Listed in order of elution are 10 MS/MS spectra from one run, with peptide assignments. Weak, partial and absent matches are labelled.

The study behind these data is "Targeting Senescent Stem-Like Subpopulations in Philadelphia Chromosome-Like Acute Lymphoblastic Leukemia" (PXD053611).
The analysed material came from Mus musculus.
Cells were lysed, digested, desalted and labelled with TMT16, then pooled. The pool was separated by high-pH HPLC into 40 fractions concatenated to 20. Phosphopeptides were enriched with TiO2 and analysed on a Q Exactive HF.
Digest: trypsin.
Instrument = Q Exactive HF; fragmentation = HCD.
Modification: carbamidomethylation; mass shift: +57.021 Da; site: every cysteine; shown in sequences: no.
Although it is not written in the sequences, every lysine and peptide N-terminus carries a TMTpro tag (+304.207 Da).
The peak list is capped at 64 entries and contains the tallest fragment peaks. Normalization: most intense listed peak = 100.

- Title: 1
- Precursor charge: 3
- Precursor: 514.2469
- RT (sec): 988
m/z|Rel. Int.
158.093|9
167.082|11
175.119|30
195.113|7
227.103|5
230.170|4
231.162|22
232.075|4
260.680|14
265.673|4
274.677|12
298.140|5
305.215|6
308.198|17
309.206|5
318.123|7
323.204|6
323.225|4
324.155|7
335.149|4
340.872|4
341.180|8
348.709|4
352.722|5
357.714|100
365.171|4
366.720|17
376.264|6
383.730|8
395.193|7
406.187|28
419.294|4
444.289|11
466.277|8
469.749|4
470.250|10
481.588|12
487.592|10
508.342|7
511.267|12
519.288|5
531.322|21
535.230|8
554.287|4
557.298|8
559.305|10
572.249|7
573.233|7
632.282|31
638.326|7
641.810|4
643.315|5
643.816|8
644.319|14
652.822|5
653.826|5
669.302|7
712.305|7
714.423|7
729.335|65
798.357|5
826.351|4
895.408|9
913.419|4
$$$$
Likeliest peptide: RSPS[Phospho]PPEACR [98%]
Mods: phosphorylation on S4; Elemental formula: C54[13C]7H103N18[15N]2O22PS; Source protein: Interferon regulatory factor 8 (Irf8, P23611); Protein's organism: Mus musculus
Ion assignments: y1-NH3+ (158.093), y1+ (175.119), int(PP) (195.113), int(PE) (227.103), b1++ (231.162), int(AC) (232.075), b2-H2O++ (265.673), b2++ (274.677), int(PEA) (298.140), cleaved tag (305.215), y2-NH3+ (318.123), b3++ (323.204), int(PPE) (324.155), y2+ (335.149), b4-H3PO4++ (357.714), y6++ (365.171), int(PPEA) (395.193), y3+ (406.187), precursor-H3PO4+++ (481.588), b7-H3PO4++ (519.288), b2-NH3+ (531.322), y4+ (535.230), y5+ (632.282), y6-NH3+ (712.305), b4-H3PO4+ (714.423), y6+ (729.335), y7-H3PO4+ (798.357), y8-H3PO4+ (895.408)

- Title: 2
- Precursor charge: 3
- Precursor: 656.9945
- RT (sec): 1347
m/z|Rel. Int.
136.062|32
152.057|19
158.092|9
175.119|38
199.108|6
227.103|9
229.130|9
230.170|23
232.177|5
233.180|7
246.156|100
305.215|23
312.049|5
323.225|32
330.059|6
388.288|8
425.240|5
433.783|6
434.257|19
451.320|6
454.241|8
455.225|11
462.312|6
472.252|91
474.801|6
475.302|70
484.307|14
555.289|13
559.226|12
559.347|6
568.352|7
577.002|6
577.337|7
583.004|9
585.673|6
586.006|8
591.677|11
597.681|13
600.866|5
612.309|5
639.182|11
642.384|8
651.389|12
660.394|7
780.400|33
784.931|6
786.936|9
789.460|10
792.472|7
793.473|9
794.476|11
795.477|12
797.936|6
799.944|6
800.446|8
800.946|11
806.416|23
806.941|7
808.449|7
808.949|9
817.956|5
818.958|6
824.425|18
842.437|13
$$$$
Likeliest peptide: EKT[Phospho]PATT[Phospho]PEAR [95%]
Mods: phosphorylation on T3 and phosphorylation on T7; Elemental formula: C66[13C]14H137N17[15N]4O31P2; Source protein: THO complex subunit 2 (Thoc2, B1AZI6); Protein's organism: Mus musculus
Ion assignments: y1-NH3+ (158.092), y1+ (175.119), int(PE-CO) (199.108), int(PE) (227.103), y2-NH3+ (229.130), y2+ (246.156), cleaved tag (305.215), b2++ (433.783), b1+ (434.257), y4-H2O+ (454.241), y4-NH3+ (455.225), y4+ (472.252), b3-H3PO4++ (475.302), y5-H3PO4+ (555.289), b5-H3PO4++ (559.347), y8-H3PO4+ (824.425)

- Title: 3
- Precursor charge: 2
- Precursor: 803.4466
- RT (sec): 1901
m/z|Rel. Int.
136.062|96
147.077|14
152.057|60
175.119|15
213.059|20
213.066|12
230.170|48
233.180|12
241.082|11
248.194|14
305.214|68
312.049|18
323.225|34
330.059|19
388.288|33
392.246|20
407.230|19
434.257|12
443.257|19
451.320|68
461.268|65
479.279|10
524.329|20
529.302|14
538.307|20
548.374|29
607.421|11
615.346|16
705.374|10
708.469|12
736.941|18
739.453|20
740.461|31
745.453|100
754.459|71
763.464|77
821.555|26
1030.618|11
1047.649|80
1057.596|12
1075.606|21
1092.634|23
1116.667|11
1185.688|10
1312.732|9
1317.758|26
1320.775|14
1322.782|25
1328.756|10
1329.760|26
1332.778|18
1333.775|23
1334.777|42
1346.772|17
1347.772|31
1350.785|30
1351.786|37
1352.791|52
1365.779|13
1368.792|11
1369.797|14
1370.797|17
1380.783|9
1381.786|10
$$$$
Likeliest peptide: SS[Phospho]PELTRK [99%]
Mods: phosphorylation on S2; Elemental formula: C54[13C]14H119N14[15N]4O23P; Source protein: Serine/arginine repetitive matrix protein 2 (Srrm2, Q8BTI8); Protein's organism: Mus musculus
Ion assignments: cleaved tag (305.214), b1+ (392.246), y1+ (451.320), b2-H3PO4+ (461.268), y6++ (524.329), b7-H3PO4++ (529.302), y2+ (607.421), y3+ (708.469), precursor-H3PO4++ (754.459), y4+ (821.555), y6-NH3+ (1030.618), y6+ (1047.649), b7-H3PO4+ (1057.596), y7-H3PO4+ (1116.667)

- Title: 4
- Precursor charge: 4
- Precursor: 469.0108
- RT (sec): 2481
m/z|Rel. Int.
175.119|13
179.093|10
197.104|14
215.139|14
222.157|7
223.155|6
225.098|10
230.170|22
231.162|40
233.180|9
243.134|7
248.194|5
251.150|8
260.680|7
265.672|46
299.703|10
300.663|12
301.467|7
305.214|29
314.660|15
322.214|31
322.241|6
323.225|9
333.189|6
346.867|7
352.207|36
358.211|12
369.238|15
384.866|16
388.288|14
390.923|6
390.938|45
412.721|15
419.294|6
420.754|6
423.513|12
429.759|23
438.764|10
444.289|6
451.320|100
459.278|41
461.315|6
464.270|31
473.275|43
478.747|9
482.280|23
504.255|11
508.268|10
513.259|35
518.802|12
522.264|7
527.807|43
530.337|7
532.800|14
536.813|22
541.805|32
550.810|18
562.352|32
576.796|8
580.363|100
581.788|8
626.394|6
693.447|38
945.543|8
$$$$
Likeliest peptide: RS[Phospho]LTNSHLEK [99%]
Mods: phosphorylation on S2; Elemental formula: C65[13C]14H136N19[15N]4O26P; Source protein: Sodium-coupled neutral amino acid symporter 1 (Slc38a1, Q8K2P7); Protein's organism: Mus musculus
Ion assignments: int(SH-CO) (197.104), int(LT) (215.139), int(HL-CO) (223.155), int(SH) (225.098), b1++ (231.162), int(LE) (243.134), int(HL) (251.150), b2-H3PO4++ (265.672), cleaved tag (305.214), b2++ (314.660), b3-H3PO4++ (322.214), b4-H2O++ (412.721), b5-H3PO4++ (429.759), y1+ (451.320), b1+ (461.315), b6-H3PO4++ (473.275), b5++ (478.747), b6-H2O++ (513.259), b6++ (522.264), b2-H3PO4+ (530.337), b7-H3PO4++ (541.805), y2-H2O+ (562.352), y2+ (580.363), b7-H2O++ (581.788), y3+ (693.447), b6-H3PO4+ (945.543)

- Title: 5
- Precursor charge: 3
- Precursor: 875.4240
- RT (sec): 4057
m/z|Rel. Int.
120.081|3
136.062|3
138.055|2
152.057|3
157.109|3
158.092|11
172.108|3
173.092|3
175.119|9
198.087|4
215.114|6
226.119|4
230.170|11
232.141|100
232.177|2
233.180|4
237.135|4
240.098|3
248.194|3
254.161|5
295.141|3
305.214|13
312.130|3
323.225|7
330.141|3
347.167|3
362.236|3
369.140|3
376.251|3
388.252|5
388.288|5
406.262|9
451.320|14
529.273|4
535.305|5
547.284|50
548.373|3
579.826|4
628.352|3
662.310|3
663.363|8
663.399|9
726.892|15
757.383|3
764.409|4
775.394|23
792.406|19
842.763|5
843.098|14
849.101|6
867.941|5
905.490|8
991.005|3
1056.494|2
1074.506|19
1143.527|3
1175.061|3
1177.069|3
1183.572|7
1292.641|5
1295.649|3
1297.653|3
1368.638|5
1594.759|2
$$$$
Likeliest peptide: TEQELPRPQS[Phospho]PSDLDSLDGR [99%]
Mods: phosphorylation on S10; Elemental formula: C100[13C]7H176N29[15N]2O43P; Source protein: Atrophin-1 (Atn1, O35126); Protein's organism: Mus musculus
Ion assignments: y1-H2O+ (157.109), y1-NH3+ (158.092), y1+ (175.119), y2-NH3+ (215.114), int(PQ) (226.119), y2+ (232.141), int(PR) (254.161), cleaved tag (305.214), y3-NH3+ (330.141), y3+ (347.167), b1+ (406.262), y5-H2O+ (529.273), b2+ (535.305), y5+ (547.284), b7++ (579.826), b8++ (628.352), y6+ (662.310), b3+ (663.363), b10-H3PO4++ (726.892), y7-H2O+ (757.383), a4+ (764.409), y7+ (775.394), b4+ (792.406), precursor-H3PO4+++ (842.763), precursor-H3PO4+++ 13C (843.098), y16-H3PO4++ (867.941), b5+ (905.490), y10-H2O+ (1056.494), y10+ (1074.506), y11-H3PO4+ (1143.527), y13-H3PO4+ (1368.638)

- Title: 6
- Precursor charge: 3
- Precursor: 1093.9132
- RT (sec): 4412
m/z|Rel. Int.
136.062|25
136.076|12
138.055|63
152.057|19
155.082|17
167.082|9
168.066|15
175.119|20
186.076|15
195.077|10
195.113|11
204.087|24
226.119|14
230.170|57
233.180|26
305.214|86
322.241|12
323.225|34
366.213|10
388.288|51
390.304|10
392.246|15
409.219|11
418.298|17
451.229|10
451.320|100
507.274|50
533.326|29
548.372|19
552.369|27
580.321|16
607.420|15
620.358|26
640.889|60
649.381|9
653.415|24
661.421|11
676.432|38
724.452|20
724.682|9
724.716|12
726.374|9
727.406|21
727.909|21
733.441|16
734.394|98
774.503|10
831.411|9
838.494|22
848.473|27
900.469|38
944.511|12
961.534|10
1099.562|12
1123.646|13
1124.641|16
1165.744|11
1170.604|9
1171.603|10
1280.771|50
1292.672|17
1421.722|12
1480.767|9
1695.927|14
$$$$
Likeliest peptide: SDILKDPPS[Phospho]EANSIQSANATTK [40%]; SDILKDPPSEANS[Phospho]IQSANATTK [30%]; SDILKDPPSEANSIQS[Phospho]ANATTK [25%]
The doubt is over which residue is modified.
Source protein: RING1 and YY1-binding protein (Rybp, Q8CCI5); Protein's organism: Mus musculus
Ion assignments under the best match: cleaved tag (305.214), b1+ (392.246), y1+ (451.320), b2+ (507.274), y2+ (552.369), b3+ (620.358), b6++ (640.889), y3+ (653.415), int(LKD) (661.421), y4+ (724.452), b4+ (733.441), int(DILK) (774.503), y5+ (838.494), b5+ (1165.744), b6+ (1280.771)

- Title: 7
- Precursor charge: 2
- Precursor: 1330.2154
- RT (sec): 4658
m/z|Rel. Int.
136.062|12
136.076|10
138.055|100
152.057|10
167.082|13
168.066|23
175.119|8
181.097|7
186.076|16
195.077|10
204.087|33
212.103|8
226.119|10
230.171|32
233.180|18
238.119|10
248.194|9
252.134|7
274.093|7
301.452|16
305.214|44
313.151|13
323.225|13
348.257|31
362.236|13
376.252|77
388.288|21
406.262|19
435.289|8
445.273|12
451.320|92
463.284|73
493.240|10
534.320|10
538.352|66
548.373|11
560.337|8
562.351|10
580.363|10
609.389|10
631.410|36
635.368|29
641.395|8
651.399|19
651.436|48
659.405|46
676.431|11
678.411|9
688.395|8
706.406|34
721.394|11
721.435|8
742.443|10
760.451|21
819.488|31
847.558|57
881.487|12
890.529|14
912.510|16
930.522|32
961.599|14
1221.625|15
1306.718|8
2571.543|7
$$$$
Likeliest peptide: ASPVTTS[Phospho]PTAATTQNPVLSK [55%]; ASPVTT[Phospho]SPTAATTQNPVLSK [40%]
The doubt is over which residue is modified.
Source protein: Ligand-dependent corepressor (Lcor, Q6ZPI3); Protein's organism: Mus musculus
Ion assignments under the best match: int(NP) (212.103), cleaved tag (305.214), a1+ (348.257), b1+ (376.252), a2+ (435.289), b2-H2O+ (445.273), y1+ (451.320), b2+ (463.284), y2+ (538.352), b3+ (560.337), a4+ (631.410), b4-H2O+ (641.395), y3+ (651.436), b4+ (659.405), b5-H2O+ (742.443), b5+ (760.451), y5+ (847.558), b7-H3PO4+ (930.522), y6+ (961.599)

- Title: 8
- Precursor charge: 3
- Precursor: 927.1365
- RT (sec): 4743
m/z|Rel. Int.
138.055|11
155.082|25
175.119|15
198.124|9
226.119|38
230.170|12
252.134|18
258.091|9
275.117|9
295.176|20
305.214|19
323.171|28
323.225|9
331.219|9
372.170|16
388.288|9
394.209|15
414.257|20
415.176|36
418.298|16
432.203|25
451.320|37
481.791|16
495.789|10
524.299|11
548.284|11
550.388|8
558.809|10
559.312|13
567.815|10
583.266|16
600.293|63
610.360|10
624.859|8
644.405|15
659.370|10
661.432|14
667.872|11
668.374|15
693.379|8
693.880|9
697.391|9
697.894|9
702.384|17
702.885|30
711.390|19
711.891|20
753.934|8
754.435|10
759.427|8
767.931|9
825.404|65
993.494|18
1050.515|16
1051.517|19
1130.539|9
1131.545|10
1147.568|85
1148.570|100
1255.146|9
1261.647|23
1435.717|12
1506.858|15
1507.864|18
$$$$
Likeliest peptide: LSRPS[Phospho]YGSISSLPGPAPQPAPCR [99%]
Mods: phosphorylation on S5; Elemental formula: C112[13C]7H193N32[15N]2O38PS; Source protein: Natural resistance-associated macrophage protein 1 (Slc11a1, P41251); Protein's organism: Mus musculus
Ion assignments: int(PG) (155.082), y1+ (175.119), int(PQ-CO) (198.124), int(PQ) (226.119), int(PGP) (252.134), int(PC) (258.091), cleaved tag (305.214), int(PQP) (323.171), b3++ (331.219), int(PAPQ) (394.209), b5-H3PO4++ (414.257), y3-NH3+ (415.176), b1+ (418.298), y3+ (432.203), b6-H3PO4++ (495.789), b7-H3PO4++ (524.299), int(PGPAPQ) (548.284), b8-H3PO4++ (567.815), y5-NH3+ (583.266), y5+ (600.293), b3-NH3+ (644.405), b3+ (661.432), b10-H3PO4++ (667.872), b10-H3PO4++ 13C (668.374), b11-H3PO4++ (711.390), b11-H3PO4++ 13C (711.891), b12-H3PO4++ (767.931), y7+ (825.404), y9+ (993.494), y10+ (1050.515), y10+ 13C (1051.517), y11-NH3+ (1130.539), y11-NH3+ 13C (1131.545), y11+ (1147.568), y11+ 13C (1148.570)

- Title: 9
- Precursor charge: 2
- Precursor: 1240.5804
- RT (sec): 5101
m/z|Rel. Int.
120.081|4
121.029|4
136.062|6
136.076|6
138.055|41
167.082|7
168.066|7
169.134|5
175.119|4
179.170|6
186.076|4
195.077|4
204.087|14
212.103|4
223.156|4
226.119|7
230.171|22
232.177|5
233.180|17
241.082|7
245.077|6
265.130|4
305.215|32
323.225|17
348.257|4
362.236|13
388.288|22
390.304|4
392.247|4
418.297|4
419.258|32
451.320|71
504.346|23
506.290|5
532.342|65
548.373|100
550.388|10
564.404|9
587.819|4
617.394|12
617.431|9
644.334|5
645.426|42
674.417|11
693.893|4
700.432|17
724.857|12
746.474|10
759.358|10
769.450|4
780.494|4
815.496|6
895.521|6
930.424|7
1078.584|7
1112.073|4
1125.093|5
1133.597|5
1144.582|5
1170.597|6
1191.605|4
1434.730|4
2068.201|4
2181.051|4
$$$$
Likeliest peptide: GGLLTS[Phospho]EEDSGFSTS[Phospho]PK [45%]; GGLLTSEEDS[Phospho]GFSTS[Phospho]PK [30%]; GGLLTSEEDSGFS[Phospho]TS[Phospho]PK [10%]; GGLLTSEEDSGFST[Phospho]S[Phospho]PK [5%]
The doubt is over which residue is modified.
Ion assignments under the best match: Imm-F (120.081), int(ED) (245.077), cleaved tag (305.215), b1+ (362.236), b2+ (419.258), y1+ (451.320), a3+ (504.346), b3+ (532.342), y2+ (548.373), y3-H3PO4+ (617.394), a4+ (617.431), b4+ (645.426), b5+ (746.474), b6-H3PO4+ (815.496)

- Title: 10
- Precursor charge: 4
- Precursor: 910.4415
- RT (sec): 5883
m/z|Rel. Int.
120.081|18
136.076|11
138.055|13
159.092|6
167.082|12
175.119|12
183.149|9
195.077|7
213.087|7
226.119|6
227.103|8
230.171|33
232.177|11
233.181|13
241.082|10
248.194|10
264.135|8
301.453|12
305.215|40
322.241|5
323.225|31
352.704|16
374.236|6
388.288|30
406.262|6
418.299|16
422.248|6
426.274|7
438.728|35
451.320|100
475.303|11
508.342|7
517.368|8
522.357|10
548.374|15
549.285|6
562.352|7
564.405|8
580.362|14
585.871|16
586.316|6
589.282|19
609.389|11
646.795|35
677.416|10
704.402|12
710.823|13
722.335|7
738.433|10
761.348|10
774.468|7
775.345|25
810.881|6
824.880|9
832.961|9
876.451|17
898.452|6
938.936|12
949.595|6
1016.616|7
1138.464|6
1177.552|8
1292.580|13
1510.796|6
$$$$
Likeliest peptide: GRADGDWDDQEVLDYFS[Phospho]DKESAK [85%]; GRADGDWDDQEVLDY[Phospho]FSDKESAK [15%]
The doubt is over which residue is modified.
Mods: phosphorylation on S17; Elemental formula: C137[13C]21H240N33[15N]6O56P; Source protein: Bcl-2-associated transcription factor 1 (Bclaf1, Q8K019); Protein's organism: Mus musculus
Ion assignments under the best match: Imm-F (120.081), Imm-Y (136.076), Imm-W (159.092), cleaved tag (305.215), b4++ (352.704), b6++ (438.728), y1+ (451.320), y2+ (522.357), int(KE) (562.352), y5++ (585.871), b8++ (589.282), y3+ (609.389), b9++ (646.795), b4+ (704.402), b10++ (710.823), y4+ (738.433), b11++ (775.345), b12++ (824.880), y9-H3PO4++ (832.961), b6+ (876.451), b14++ (938.936), b8+ (1177.552), b9+ (1292.580)